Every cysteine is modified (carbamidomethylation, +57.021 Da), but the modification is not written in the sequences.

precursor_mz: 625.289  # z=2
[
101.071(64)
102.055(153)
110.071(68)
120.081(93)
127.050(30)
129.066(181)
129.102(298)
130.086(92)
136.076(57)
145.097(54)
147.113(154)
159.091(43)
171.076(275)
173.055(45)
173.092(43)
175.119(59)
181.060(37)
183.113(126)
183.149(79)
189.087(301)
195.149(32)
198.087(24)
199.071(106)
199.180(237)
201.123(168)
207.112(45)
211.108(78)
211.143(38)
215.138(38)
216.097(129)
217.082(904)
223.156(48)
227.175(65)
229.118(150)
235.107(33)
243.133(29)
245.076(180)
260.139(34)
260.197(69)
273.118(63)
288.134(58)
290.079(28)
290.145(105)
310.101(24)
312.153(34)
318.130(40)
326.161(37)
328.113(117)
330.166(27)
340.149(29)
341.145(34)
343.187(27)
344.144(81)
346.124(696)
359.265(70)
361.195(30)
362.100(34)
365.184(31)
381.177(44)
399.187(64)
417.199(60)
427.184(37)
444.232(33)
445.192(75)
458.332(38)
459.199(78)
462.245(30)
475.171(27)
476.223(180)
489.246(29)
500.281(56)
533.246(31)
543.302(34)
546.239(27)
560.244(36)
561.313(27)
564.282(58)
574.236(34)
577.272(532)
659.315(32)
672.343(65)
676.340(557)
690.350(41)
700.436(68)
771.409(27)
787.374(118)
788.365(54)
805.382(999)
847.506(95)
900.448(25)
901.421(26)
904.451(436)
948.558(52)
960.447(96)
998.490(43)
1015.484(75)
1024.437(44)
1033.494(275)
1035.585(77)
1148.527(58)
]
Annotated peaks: y2 at 290.145, y3 at 476.223, y4 at 577.272, y5 at 676.340, y6 at 805.382, y7 at 904.451, y8 at 1033.494, y9 at 1148.527, b2 at 217.082, b3 at 346.124, b4 at 445.192, b5 at 574.236, y2-NH3 at 273.118, y3-NH3 at 459.199, y4-NH3 at 560.244, y5-NH3 at 659.315, y6-H2O at 787.374, y8-H2O at 1015.484, b2-H2O at 199.071, b3-H2O at 328.113, b4-H2O at 427.184, a2 at 189.087, a3 at 318.130, a4 at 417.199, a5 at 546.239, int. VT-H2O at 183.113, int. VT at 201.123, int. EV-H2O at 211.108, int. EV at 229.118, int. DE at 245.076, int. TW-CO at 260.139, int. TW at 288.134, int. EVT-H2O at 312.153, int. EVT at 330.166, int. WR at 343.187, int. DEV at 344.144, int. TWR at 444.232, int. VTWR at 543.302, immonium E at 102.055, immonium W at 159.091
Best hit: TDEVEVTWRD
Posterior probability: 0.99
Molecular formula: C53H80N14O21
Calculated monoisotopic mass: 1248.5622 Da
Explained intensity: 65%
Bond coverage: 8 of 9
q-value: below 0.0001
Neutral mass: 1248.563 Da
Further peaks fit a co-eluting peptide: TNSTFNQVVLK (2+), giving y1 at 147.113, b2 at 216.097, y2 at 260.197, y3 at 359.265, y4 at 458.332, y6 at 700.436, y7 at 847.506, y9 at 1035.585

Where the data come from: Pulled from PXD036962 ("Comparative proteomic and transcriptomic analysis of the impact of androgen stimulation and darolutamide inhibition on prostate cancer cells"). This sample is of Homo sapiens origin. Experimental condition: strain: VCaP; material: prostate cancer cell line. The digesting enzyme was trypsin. Acquisition: HCD on Q Exactive Plus.